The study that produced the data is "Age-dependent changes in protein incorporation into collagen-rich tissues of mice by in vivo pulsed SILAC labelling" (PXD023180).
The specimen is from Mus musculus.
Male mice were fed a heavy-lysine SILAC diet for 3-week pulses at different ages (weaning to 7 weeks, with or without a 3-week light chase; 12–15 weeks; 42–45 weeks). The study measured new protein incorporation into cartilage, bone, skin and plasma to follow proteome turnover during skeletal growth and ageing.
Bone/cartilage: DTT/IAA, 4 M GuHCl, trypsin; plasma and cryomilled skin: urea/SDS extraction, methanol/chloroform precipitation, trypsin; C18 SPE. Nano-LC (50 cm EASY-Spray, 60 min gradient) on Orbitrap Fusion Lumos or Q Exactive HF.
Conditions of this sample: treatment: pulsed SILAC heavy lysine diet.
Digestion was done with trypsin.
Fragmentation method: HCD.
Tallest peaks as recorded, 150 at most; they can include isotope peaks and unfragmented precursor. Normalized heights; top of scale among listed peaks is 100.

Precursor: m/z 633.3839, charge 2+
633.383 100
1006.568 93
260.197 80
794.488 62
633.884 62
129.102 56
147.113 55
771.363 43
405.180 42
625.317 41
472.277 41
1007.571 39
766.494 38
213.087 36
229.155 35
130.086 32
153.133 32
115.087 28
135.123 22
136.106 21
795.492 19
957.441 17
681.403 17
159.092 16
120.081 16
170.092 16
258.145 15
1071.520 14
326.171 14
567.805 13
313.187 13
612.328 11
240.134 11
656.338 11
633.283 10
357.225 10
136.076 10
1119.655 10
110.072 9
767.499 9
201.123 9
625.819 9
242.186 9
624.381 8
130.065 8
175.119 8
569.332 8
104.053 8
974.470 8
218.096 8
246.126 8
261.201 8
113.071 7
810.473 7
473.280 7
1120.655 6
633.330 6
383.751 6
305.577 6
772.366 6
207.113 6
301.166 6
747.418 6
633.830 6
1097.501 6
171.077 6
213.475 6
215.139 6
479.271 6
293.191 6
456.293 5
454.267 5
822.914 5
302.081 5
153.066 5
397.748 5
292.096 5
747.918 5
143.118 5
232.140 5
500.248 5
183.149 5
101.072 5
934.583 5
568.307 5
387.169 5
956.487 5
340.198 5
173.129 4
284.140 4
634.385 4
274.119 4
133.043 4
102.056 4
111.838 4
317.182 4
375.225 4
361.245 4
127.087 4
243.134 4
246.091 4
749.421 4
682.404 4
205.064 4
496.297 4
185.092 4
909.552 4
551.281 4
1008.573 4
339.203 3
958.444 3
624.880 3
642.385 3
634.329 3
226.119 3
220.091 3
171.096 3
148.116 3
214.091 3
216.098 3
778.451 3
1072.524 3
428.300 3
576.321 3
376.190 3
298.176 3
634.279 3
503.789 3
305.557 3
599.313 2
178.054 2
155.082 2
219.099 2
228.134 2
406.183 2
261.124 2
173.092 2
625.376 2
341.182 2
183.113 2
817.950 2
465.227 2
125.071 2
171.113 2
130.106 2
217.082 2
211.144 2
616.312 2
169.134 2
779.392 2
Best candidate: LSRVPAGLPDLK
Probability: 99%
Could also be: -
Chemical formula: C57H100N16O16 | Theoretical neutral mass: 1264.7503 Da | Share of listed intensity explained: 50% | Backbone bonds with an ion: 9 of 11 | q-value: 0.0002 | Neutral mass: 1264.753 Da | Order not shown by the fragments: L1-S2, P5-A6
Matched peaks: 129.102 y1-H2O, 130.086 y1-NH3, 130.106 y1-H2O isotope, 147.113 y1, 148.116 y1 isotope, 173.129 a2, 183.113 b2-H2O, 201.123 b2, 226.119 int. PAG, 242.186 y2-H2O, 260.197 y2, 261.201 y2 isotope, 326.171 int. LPD, 339.203 int. PAGL, 340.198 b3-NH3, 357.225 b3, 375.225 y3, 397.748 b8(2+), 428.300 a4, 454.267 y4-H2O, 456.293 b4, 472.277 y4, 473.280 y4 isotope, 503.789 b10(2+), 551.281 int. PAGLPD, 624.381 b6, 633.383 precursor(2+), 633.884 precursor(2+) isotope, 634.385 precursor(2+) 2nd isotope, 642.385 y6, 681.403 b7, 682.404 b7 isotope, 766.494 a8, 767.499 a8 isotope, 794.488 b8, 795.492 b8 isotope, 810.473 y8, 1006.568 b10, 1007.571 b10 isotope, 1008.573 b10 2nd isotope, 1119.655 b11, 1120.655 b11 isotope